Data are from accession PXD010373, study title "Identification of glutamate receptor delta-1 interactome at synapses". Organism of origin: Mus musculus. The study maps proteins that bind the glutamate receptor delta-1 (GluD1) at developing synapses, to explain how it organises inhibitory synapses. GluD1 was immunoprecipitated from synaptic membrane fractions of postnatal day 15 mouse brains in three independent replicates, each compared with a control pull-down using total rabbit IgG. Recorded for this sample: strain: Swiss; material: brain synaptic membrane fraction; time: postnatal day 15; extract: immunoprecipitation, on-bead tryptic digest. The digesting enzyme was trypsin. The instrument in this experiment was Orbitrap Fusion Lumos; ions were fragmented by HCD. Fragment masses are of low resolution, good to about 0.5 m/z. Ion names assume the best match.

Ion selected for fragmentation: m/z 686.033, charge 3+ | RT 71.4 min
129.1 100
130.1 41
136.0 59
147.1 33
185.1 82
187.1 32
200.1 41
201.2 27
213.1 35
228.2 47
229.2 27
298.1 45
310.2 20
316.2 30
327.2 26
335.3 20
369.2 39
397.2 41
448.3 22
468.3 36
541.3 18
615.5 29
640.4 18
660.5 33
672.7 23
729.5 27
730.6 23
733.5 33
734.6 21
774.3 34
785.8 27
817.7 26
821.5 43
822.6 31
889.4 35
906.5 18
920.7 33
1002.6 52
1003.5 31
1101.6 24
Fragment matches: y1 +K 147.1 | y3 +TS 335.3 | y4 +L 448.3 | y6 +PD 660.5 | y7 +N 774.3 | y8 +D 889.4 | y9 +L 1002.6 | y10 +V 1101.6 | y11(2+) +K 615.5 | y12(2+) +D 672.7 | y13(2+) +I 729.5 | y14(2+) +I 785.8 | y15(2+) +A 821.5 | b2 +EG 187.1 | b3 +E 316.2 | y1-H2O 129.1 | b3-H2O 298.1 | b4-H2O 397.2 | b5-H2O 468.3 | y9 M+1 1003.5
Interpretation: EGEVAIIDKVLDNPDLTSK (confident, 99%)
Modifications: none
Molecular formula: C89H150N22O33
Calculated monoisotopic mass: 2055.0736 Da
Explained intensity: 52%
Cleavages seen: 15 of 18
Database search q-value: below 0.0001
Protein match: Connector enhancer of kinase suppressor of ras 2 (Cnksr2, Q80YA9)
Position in protein: 964-982
Organism: Mus musculus
Residues whose order the peaks leave open: E1-G2, P14-D15, T17-S18